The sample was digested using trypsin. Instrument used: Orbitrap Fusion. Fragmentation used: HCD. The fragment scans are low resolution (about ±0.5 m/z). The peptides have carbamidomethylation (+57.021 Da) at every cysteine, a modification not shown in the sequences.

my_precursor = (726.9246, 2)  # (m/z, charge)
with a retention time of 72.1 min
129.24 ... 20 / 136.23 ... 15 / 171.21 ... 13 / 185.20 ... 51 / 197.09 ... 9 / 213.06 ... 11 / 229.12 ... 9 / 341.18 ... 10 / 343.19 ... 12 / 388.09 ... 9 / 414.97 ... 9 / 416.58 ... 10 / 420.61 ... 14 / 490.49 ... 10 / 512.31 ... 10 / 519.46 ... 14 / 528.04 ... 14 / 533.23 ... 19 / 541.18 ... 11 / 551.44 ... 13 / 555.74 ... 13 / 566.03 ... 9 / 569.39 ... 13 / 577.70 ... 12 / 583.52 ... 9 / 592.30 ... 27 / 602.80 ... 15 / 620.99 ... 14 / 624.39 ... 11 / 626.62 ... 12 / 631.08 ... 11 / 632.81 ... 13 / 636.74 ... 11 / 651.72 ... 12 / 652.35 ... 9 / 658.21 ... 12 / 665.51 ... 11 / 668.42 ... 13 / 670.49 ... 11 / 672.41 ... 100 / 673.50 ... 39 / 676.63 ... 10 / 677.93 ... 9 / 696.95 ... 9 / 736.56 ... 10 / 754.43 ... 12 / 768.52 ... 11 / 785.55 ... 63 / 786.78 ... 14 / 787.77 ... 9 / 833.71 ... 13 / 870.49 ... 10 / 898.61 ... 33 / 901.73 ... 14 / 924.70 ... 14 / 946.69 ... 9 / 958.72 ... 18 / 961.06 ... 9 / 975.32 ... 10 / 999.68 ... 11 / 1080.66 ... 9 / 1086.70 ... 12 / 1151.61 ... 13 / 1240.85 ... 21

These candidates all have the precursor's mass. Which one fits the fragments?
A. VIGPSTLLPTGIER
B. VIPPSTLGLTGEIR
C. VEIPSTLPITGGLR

A fits best. Looking at matched b and y ions, we get 11 for A, 3 for B and 1 for C.

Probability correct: 99%
Fragment matches: 672.41 [y6] | 785.55 [y7] | 898.61 [y8] | 999.68 [y9] | 1086.70 [y10] | 1240.85 [y12] | 620.99 [y12^2] | 668.42 [b7] | 768.52 [y7-NH3] | 185.20 [a2] | 673.50 [y6 isotope]